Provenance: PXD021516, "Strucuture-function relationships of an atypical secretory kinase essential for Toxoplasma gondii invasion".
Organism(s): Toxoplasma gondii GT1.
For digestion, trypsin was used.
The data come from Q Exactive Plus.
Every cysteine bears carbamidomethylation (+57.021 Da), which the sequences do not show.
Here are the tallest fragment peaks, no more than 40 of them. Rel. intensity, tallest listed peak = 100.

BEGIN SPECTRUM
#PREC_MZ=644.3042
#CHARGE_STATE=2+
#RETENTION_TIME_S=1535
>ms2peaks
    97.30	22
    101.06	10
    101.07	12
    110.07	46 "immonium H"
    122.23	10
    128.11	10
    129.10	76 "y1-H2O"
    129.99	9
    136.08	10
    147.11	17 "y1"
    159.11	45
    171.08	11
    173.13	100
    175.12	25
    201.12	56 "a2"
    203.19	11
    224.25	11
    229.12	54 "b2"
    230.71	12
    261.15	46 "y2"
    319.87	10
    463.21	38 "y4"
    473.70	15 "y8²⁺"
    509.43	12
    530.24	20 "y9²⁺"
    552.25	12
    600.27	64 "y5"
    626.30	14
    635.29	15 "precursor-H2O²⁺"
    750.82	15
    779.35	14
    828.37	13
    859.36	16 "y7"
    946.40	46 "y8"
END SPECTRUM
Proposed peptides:
  LDLSCVHSDNK (confident)
PTMs: only the fixed ones; Precursor mass error: +1.0 ppm; Explained intensity: 57%; Bonds covered: 7 of 10; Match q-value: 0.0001; Protein match: Micronemal protein 4 (MIC4, Q9XZH7); Protein positions: 64-74; Neutral mass: 1286.594 Da; Residues whose order the peaks leave open: L1-D2, C5-V6, S8-D9